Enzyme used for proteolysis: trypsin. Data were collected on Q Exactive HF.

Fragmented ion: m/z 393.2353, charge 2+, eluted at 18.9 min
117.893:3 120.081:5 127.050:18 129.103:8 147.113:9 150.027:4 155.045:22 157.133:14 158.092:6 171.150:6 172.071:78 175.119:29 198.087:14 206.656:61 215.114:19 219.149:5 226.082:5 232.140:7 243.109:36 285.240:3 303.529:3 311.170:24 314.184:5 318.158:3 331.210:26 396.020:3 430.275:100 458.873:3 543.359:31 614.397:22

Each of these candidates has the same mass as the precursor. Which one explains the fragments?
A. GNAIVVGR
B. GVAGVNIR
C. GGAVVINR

A. A count of matched b and y ions gives 8 for A, 1 for B and 1 for C.

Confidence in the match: 99%
Ions assigned:
- 155.045: b2-NH3+
- 158.092: y1-NH3+
- 172.071: b2+
- 175.119: y1+
- 215.114: a3+
- 226.082: b3-NH3+
- 232.140: y2+
- 243.109: b3+
- 314.184: y3-NH3+
- 331.210: y3+
- 430.275: y4+
- 543.359: y5+
- 614.397: y6+